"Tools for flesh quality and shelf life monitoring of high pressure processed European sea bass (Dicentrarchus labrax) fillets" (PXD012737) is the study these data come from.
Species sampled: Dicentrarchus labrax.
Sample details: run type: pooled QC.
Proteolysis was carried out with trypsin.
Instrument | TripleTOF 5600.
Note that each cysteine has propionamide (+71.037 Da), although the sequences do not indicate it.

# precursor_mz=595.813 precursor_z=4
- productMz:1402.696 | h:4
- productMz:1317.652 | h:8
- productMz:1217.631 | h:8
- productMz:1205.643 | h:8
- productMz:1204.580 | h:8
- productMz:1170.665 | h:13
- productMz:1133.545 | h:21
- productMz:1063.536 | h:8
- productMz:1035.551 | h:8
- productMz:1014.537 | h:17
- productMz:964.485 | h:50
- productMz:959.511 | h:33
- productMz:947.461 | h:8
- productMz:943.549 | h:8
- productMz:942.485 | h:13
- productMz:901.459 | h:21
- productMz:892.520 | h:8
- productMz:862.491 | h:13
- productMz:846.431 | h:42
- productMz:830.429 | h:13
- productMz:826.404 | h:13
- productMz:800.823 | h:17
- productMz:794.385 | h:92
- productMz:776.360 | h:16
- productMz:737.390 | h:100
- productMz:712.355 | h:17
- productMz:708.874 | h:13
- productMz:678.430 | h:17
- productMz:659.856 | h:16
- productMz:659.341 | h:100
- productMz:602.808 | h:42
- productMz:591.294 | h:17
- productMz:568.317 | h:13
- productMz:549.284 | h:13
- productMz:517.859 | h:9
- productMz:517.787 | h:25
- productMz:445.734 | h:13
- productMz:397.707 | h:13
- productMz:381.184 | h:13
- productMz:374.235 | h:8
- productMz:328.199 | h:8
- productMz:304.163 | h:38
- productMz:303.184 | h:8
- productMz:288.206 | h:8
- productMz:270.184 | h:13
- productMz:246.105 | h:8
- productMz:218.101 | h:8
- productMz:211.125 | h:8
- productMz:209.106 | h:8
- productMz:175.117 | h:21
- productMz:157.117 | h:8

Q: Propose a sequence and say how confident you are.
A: {"TAHALENGLGVIACIGEKLDER": "99%"}

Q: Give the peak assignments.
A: y13++ at 737.390, y11++ at 659.341, b8 at 794.385, b10 at 964.485, y10++ at 602.808, y7 at 846.431, y2 at 304.163, y8 at 959.511, y1 at 175.117, y9 at 1133.545, b8-H2O at 776.360, y8-NH3 at 942.485, b4 at 381.184, y12++ at 708.874, b10-NH3 at 947.461, a11 at 1035.551, b11 at 1063.536, y10 at 1204.580, y11 at 1317.652

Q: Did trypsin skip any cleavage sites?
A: Missed sites: 1, after K18.

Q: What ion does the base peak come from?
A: m/z 737.390: y13++, the last 13 residues (GVIACIGEKLDER), charge 2+.